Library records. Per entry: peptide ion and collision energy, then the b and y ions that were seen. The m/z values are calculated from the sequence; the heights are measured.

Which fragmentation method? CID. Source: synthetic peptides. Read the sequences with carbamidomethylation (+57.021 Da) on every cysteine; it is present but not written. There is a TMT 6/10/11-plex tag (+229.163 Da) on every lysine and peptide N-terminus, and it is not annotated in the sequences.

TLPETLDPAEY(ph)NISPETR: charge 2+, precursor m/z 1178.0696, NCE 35
331.2179; 1 b1 | 444.3019; 16 b2 | 502.2620; 7 y4 | 589.2940; 6 y5 | 670.3973; 8 b4 | 702.3781; 4 y6 | 736.3087; 2 y12²⁺ | 771.4450; 7 b5 | 816.4210; 3 y7 | 843.3746; 1 y14²⁺ |
884.5291; 10 b6 | 956.4222; 3 y16²⁺ | 999.5560; 100 b7 | 1012.9642; 1 y17²⁺ | 1059.4507; 7 y8 | 1096.6088; 6 b8 | 1167.6459; 2 b9 | 1259.5304; 8 y10 | 1296.6885; 5 b10 | 1356.5831; 92 y11 |
1471.6101; 7 y12 | 1539.7181; 1 b11 | 1584.6941; 2 y13 | 1653.7611; 1 b12 | 1685.7418; 3 y14 | 1766.8451; 2 b13 | 1814.7844; 2 y15 | 1853.8772; 1 b14 | 1911.8372; 9 y16

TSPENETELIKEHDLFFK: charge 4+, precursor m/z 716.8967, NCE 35
331.2179; 2 b1 | 376.2757; 18 y1 | 418.2499; 5 b2 | 507.9659; 2 y8³⁺ | 515.3027; 3 b3 | 518.2949; 7 y6²⁺ | 523.3442; 35 y2 | 545.6605; 8 y9³⁺ | 583.3552; 6 y10³⁺ | 626.3694; 4 y11³⁺ |
644.3453; 15 b4 | 656.3544; 17 b13³⁺ | 660.0520; 22 y12³⁺ | 670.4125; 35 y3 | 694.6967; 100 b14³⁺ | 703.0662; 10 y13³⁺ | 732.3914; 43 b15³⁺ | 741.0805; 7 y14³⁺ | 758.3882; 16 b5 | 761.4451; 33 y8²⁺ |
781.4142; 43 b16³⁺ | 783.4966; 28 y4 | 784.0947; 11 y15³⁺ | 816.4456; 5 y16³⁺ | 817.9872; 28 y9²⁺ | 830.4370; 7 b17³⁺ | 845.4563; 4 y17³⁺ | 850.9772; 13 b11²⁺ | 874.5292; 18 y10²⁺ | 887.4308; 14 b6 |
898.5236; 20 y5 | 915.4985; 26 b12²⁺ | 939.0505; 7 y11²⁺ | 984.0280; 3 b13²⁺ | 988.4785; 7 b7 | 989.5743; 20 y12²⁺ | 1035.5825; 5 y6 | 1041.5414; 2 b14²⁺ | 1054.0956; 2 y13²⁺ | 1111.1171; 1 y14²⁺ |
1117.5211; 10 b8 | 1164.6251; 4 y7 | 1171.6177; 1 b16²⁺ | 1230.6051; 6 b9 | 1343.6892; 1 b10

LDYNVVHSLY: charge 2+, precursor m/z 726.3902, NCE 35
343.2543; 1 b1 | 458.2812; 11 b2 | 519.2562; 20 y4 | 535.7952; 72 b7²⁺ | 579.3113; 100 b8²⁺ | 618.3246; 6 y5 | 621.3445; 9 b3 | 635.8533; 55 b9²⁺ | 735.3875; 5 b4 | 834.4559; 24 b5 |
933.5243; 75 b6 | 994.4993; 5 y8 | 1070.5833; 6 b7

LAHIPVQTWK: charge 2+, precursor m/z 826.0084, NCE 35
343.2543; 6 b1 | 376.2757; 8 y1 | 414.2914; 13 b2 | 551.3503; 44 b3 | 562.3550; 5 y2 | 619.3664; 1 y8²⁺ | 663.4027; 9 y3 | 664.4344; 65 b4 | 761.4871; 2 b5 | 791.4613; 6 y4 |
860.5555; 3 b6 | 890.5297; 1 y5 | 987.5825; 100 y6 | 988.6141; 38 b7 | 1100.6665; 11 y7 | 1237.7255; 9 y8 | 1275.7411; 3 b9 | 1308.7626; 7 y9

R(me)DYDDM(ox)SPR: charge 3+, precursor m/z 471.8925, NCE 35
136.5895; 1 y2²⁺ | 175.1190; 3 y1 | 180.1055; 2 y3²⁺ | 200.6471; 2 b1²⁺ | 253.6232; 2 y4²⁺ | 258.1606; 19 b2²⁺ | 272.1717; 3 y2 | 311.1367; 2 y5²⁺ | 339.6923; 2 b3²⁺ | 359.2037; 9 y3 |
368.6501; 1 y6²⁺ | 397.2057; 52 b4²⁺ | 400.2870; 15 b1 | 450.1818; 36 y7²⁺ | 454.7192; 100 b5²⁺ | 506.2391; 23 y4 | 507.6953; 6 y8²⁺ | 515.3139; 1 b2 | 528.2369; 10 b6²⁺ | 571.7529; 46 b7²⁺ |
620.2793; 6 b8²⁺ | 621.2661; 15 y5 | 736.2930; 2 y6 | 899.3564; 5 y7

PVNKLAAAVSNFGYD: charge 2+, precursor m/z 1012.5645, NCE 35
426.2914; 4 b2 | 501.1980; 4 y4 | 540.3343; 5 b3 | 576.8789; 32 b7²⁺ | 612.3975; 57 b8²⁺ | 615.2409; 2 y5 | 661.9316; 53 b9²⁺ | 702.2729; 6 y6 | 705.4477; 32 b10²⁺ | 742.9009; 1 y12²⁺ |
762.4691; 85 b11²⁺ | 801.3414; 5 y7 | 836.0034; 46 b12²⁺ | 849.4567; 3 y14²⁺ | 864.5141; 100 b13²⁺ | 872.3785; 6 y8 | 897.5922; 37 b4 | 943.4156; 4 y9 | 946.0457; 66 b14²⁺ | 1081.7134; 23 b6 |
1127.5367; 2 y11 | 1152.7505; 28 b7 | 1223.7876; 25 b8 | 1322.8561; 29 b9 | 1409.8881; 10 b10 | 1484.7947; 3 y12 | 1523.9310; 4 b11 | 1598.8376; 4 y13

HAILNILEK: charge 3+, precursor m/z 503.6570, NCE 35
309.7048; 3 y3²⁺ | 332.7208; 1 b4²⁺ | 366.2469; 1 y4²⁺ | 376.2757; 16 y1 | 389.7423; 19 b5²⁺ | 423.2683; 2 y5²⁺ | 446.2843; 100 b6²⁺ | 479.8104; 3 y6²⁺ | 551.3503; 2 b3 | 567.3477; 13 b8²⁺ |
618.4024; 27 y3 | 664.4344; 2 b4 | 731.4865; 1 y4 | 778.4773; 2 b5 | 891.5613; 2 b6

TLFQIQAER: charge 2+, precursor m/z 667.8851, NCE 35
252.1323; 3 y4²⁺ | 304.1616; 5 y2 | 331.2179; 43 b1 | 372.7036; 2 y6²⁺ | 375.1987; 9 y3 | 444.3019; 51 b2 | 503.2572; 17 y4 | 591.3704; 50 b3 | 616.3413; 28 y5 | 719.4290; 100 b4 |
744.3999; 36 y6 | 832.5130; 68 b5 | 891.4683; 79 y7 | 960.5716; 63 b6 | 1004.5524; 69 y8 | 1031.6086; 33 b7 | 1160.6512; 90 b8

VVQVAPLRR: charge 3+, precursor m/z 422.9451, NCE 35
175.1190; 19 y1 | 271.1821; 34 y4²⁺ | 306.7007; 16 y5²⁺ | 329.2386; 9 b1 | 331.2201; 2 y2 | 356.2348; 4 y6²⁺ | 428.3070; 18 b2 | 444.3041; 4 y3 | 469.7983; 6 y8²⁺ | 541.3569; 64 y4 |
546.8582; 37 b8²⁺ | 556.3656; 100 b3 | 612.3940; 9 y5 | 655.4340; 34 b4 | 711.4624; 2 y6 | 726.4711; 12 b5